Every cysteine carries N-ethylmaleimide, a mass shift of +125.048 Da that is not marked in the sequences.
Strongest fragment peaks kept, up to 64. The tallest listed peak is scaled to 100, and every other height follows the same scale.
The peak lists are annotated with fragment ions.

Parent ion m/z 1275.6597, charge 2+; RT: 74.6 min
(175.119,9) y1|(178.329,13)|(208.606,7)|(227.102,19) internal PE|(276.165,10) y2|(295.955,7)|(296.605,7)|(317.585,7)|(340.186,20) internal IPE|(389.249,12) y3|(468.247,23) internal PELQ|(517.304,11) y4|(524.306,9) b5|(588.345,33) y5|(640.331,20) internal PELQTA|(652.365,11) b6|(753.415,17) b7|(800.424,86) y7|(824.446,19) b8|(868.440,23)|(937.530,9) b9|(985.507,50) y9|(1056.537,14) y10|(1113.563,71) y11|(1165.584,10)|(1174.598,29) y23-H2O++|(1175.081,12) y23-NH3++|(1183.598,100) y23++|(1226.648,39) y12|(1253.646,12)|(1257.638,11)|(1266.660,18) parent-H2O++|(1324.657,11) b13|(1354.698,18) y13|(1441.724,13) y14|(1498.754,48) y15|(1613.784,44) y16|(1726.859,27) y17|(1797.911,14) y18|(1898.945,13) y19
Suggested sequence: AIPELQTALN[Deamidated]GSQLGAGQPDAQLTR, probability 0.99
Calculated monoisotopic mass: 2549.3085 Da

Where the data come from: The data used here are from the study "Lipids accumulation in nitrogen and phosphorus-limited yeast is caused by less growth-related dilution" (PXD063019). Organisms in this study: Yarrowia lipolytica and Rhodotorula toruloides. Sample conditions: strain: IFO0880; material: cells; method: label-free data-dependent acquisition, Orbitrap Fusion Lumos. Proteolysis: trypsin. Which fragmentation method? HCD.